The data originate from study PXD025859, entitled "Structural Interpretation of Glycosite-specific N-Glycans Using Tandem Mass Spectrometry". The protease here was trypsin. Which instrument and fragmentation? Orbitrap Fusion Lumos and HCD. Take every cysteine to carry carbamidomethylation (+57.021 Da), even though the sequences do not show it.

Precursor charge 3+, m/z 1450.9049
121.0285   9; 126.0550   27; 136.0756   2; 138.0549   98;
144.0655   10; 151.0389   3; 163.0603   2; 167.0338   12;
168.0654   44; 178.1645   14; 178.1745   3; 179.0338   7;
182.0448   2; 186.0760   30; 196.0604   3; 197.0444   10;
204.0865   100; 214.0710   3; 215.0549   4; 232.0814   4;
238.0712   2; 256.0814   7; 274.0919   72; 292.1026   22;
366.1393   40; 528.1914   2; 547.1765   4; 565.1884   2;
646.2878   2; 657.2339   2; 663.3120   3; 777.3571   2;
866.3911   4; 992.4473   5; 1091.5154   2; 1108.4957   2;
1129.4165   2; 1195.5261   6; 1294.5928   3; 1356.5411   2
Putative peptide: none found
Observed mass: 4349.693 Da